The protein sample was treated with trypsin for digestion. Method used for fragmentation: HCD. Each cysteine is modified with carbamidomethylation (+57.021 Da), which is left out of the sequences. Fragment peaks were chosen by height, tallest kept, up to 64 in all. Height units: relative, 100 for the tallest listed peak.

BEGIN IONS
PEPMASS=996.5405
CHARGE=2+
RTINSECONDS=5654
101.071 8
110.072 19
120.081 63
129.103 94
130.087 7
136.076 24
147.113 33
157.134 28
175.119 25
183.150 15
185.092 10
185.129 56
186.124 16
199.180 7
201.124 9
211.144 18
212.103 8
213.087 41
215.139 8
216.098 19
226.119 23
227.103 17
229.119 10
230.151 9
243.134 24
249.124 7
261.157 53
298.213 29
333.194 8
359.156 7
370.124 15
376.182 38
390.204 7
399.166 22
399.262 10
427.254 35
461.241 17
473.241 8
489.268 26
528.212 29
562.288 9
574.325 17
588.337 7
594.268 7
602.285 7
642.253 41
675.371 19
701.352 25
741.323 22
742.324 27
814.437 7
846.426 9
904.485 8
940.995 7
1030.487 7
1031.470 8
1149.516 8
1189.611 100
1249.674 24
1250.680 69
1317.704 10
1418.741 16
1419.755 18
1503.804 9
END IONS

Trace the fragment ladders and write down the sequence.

Precursor m/z 996.5405, charge 2+, neutral mass 1991.066 Da.

y series, C-terminal residue first, counted from water plus a proton (19.018):
y1 147.113: +128.095 = K
y2 261.157: +114.044 = N
y3 376.182: +115.025 = D
y4 489.268: +113.086 = L/I
y5 588.337: +99.069 = V
y7 846.426: +258.089 = possibly E + E
y ion 1189.611: +343.185 = an unread stretch
y ion 1317.704: +128.093 = K
y ion 1418.741: +101.037 = T
From: last y ion; to: whole peptide (MH+); difference: 573.33 = an unread stretch

b ladder (N-terminus first), start = proton (1.007):
b2 185.129: +184.122 = perhaps A + L/I (order unknown)
b3 298.213: +113.084 = L/I
b4 427.254: +129.041 = E
b5 574.325: +147.071 = F
b6 675.371: +101.046 = T
b ion 1503.804: +828.433 = an unread stretch

The steps fix [gap 184.122]LEFTK[gap 343.185][gap 258.089]VLDNK, where a mass stands for residues that they leave open. Mass does not tell L from I, so L stands for either.

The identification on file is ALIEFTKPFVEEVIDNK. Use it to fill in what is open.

Gap 184.122 -> AL (184.121)
Gap 343.185 -> PFV (343.190)
Gap 258.089 -> EE (258.085)
Calculated mass 1991.062 Da; observed 1991.066 Da.

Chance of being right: 0.99
Ions assigned:
147.113: y1
261.157: y2
376.182: y3
489.268: y4
588.337: y5
846.426: y7
473.241: y8²⁺
1189.611: y10
1317.704: y11
1418.741: y12
904.485: y15²⁺
185.129: b2
298.213: b3
427.254: b4
574.325: b5
675.371: b6
1503.804: b13
129.103: y1-H2O
130.087: y1-NH3
359.156: y3-NH3
157.134: a2
399.262: a4
201.124: internal-VE-CO
215.139: internal-IE-CO
229.119: internal-VE
230.151: internal-TK
243.134: internal-IE
249.124: internal-FT
390.204: internal-IEF
602.285: internal-PFVEE
701.352: internal-PFVEEV
120.081: imm. F
1419.755: y12 iso1